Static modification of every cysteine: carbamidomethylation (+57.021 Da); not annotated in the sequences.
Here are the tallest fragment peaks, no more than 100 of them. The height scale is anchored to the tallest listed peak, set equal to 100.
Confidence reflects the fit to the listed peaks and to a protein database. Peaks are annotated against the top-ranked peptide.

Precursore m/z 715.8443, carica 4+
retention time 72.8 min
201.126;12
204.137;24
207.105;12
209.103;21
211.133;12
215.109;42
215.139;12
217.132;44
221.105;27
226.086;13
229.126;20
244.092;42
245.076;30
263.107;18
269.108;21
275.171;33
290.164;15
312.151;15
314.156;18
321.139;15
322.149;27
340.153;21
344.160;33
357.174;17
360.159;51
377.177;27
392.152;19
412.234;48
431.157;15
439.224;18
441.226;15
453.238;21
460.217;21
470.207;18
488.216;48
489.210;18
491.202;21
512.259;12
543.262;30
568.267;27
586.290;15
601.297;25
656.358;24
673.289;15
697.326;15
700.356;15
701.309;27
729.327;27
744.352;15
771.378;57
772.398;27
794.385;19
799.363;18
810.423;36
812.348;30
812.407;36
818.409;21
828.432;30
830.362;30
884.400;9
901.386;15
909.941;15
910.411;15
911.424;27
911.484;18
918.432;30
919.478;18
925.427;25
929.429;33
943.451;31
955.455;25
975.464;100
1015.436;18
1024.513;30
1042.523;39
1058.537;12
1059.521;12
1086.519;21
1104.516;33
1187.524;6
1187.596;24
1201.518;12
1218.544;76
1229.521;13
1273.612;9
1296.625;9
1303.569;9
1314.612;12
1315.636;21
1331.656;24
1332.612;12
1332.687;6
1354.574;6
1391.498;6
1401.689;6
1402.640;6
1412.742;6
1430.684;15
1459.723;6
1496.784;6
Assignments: 204.137 y2+; 275.171 y3+; 412.234 y4+; 543.262 y5+; 656.358 y6+; 771.378 y7+; 918.432 y8+; 975.464 y9+; 1104.516 y10+; 1218.544 y11+; 1331.656 y12+; 1459.723 y13+; 909.941 y16++; 929.429 b8+; 1042.523 b9+; 1401.689 b12+; 943.451 b16++; 1086.519 y10-H2O+; 1201.518 y11-NH3+; 1314.612 y12-NH3+; 911.424 b8-H2O+; 1024.513 b9-H2O+; 1430.684 parent++; 357.174 internal DQI; 360.159 internal PFD; 488.216 internal PFDQ; 601.297 internal PFDQI
Assignment: VDEFVTHTLPFDQINEGFDLMHAGK
How sure: confident
Modified residues: none | Calculated monoisotopic mass: 2859.3538 Da | Share of listed intensity explained: 39% | Backbone bonds with an ion: 14 of 24 | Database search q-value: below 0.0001

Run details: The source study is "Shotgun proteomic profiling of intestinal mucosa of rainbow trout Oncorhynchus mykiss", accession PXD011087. Derived from Oncorhynchus mykiss. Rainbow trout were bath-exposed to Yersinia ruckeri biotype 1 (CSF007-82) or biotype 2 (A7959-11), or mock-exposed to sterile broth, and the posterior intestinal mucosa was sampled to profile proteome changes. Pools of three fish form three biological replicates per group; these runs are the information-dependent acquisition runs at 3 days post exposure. Sample conditions: material: posterior intestinal mucosa; treatment: Yersinia ruckeri biotype 1 (CSF007-82) bath exposure; time: 3 days post exposure; extract: FASP tryptic digest. The digestion used trypsin. Data acquired on TripleTOF 5600.